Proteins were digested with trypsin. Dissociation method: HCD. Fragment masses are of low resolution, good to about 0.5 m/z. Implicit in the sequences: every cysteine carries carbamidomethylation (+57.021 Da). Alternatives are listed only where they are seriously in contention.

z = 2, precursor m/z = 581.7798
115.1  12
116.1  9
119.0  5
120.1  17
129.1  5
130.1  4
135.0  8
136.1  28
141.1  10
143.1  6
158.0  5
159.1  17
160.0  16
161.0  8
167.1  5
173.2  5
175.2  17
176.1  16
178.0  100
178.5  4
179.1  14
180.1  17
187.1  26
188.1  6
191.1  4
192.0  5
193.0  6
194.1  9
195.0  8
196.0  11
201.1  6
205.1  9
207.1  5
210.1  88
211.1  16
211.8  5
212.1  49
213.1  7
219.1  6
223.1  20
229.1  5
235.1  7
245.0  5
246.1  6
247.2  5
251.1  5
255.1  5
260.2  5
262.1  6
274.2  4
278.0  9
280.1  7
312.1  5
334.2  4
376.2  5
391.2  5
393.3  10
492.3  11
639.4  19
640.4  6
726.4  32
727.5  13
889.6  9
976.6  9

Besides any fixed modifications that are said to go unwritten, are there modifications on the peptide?
Negative.

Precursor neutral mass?
It comes to 1161.545 Da, via (m/z − 1.00728) × 2.

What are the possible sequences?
{"ADSYSFVFAR": 0.99}

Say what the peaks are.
[(175.2, "y1 +R"), (393.3, "y3 +FA"), (492.3, "y4 +V"), (639.4, "y5 +F"), (726.4, "y6 +S"), (889.6, "y7 +Y"), (976.6, "y8 +S"), (187.1, "b2 +AD"), (274.2, "b3 +S"), (229.1, "y2-NH3"), (376.2, "y3-NH3"), (159.1, "a2"), (120.1, "F immonium"), (136.1, "Y immonium"), (640.4, "y5 isotope"), (727.5, "y6 isotope")]

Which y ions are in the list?
y1, y3, y4, y5, y6, y7 and y8.

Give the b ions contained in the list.
b2 and b3.

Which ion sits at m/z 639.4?
The m/z 639.4 peak is y5, meaning the last 5 residues (FVFAR), charge 1+.